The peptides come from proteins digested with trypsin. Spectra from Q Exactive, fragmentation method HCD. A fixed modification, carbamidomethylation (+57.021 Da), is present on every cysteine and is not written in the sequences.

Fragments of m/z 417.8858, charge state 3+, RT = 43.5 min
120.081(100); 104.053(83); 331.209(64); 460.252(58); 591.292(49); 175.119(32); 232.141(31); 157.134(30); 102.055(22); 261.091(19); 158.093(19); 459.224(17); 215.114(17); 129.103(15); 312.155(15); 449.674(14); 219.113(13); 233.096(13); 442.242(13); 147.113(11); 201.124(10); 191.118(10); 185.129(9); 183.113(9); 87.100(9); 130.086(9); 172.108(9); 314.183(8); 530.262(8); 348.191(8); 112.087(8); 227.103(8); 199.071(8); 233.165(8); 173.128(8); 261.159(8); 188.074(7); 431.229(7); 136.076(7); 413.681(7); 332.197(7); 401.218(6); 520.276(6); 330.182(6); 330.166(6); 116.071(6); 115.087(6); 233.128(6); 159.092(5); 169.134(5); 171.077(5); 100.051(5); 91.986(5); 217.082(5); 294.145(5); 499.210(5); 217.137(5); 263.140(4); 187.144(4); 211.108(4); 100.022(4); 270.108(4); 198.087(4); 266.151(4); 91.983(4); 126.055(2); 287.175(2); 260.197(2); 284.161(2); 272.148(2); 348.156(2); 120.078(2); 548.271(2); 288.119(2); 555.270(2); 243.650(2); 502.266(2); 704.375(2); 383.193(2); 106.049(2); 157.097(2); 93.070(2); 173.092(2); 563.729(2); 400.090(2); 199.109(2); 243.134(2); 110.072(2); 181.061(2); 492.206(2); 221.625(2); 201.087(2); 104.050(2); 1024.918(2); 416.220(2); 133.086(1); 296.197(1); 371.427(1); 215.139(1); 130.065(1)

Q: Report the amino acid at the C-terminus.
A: Arginine, R.

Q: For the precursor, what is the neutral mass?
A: The calculation (m/z − 1.00728) × 3 returns 1250.636 Da.

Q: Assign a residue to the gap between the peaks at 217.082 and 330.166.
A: The spacing comes out at 113.084. That corresponds to leucine or isoleucine (L/I), residue mass 113.084.

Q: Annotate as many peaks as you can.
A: 175.119 [y1 +R], 232.141 [y2 +G], 331.209 [y3 +V], 460.252 [y4 +E], 591.292 [y5 +M], 704.375 [y6 +I], 217.082 [b2 +ES], 330.166 [b3 +L], 548.271 [b5 +FA], 158.093 [y1-NH3], 215.114 [y2-NH3], 314.183 [y3-NH3], 442.242 [y4-H2O], 221.625 [y4-H2O++], 199.071 [b2-H2O], 312.155 [b3-H2O], 459.224 [b4-H2O], 530.262 [b5-H2O], 102.055 [a1], 520.276 [a5], 129.103 [VG-CO internal], 157.097 [VG internal], 157.134 [AI-CO internal], 173.128 [SL-CO internal], 183.113 [SL-H2O internal], 185.129 [AI internal], 191.118 [FA-CO internal], 201.124 [SL internal], 219.113 [FA internal], 233.096 [ME-CO internal], 233.165 [LF-CO internal], 261.091 [ME internal], 261.159 [LF internal], 330.182 [SLF-H2O internal], 332.197 [LFA internal], 348.191 [SLF internal], 104.053 [Imm-M], 112.087 [Imm-R-NH3], 120.081 [Imm-F]

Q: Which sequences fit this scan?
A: ESLFAIMEVGR
Match probability: 99%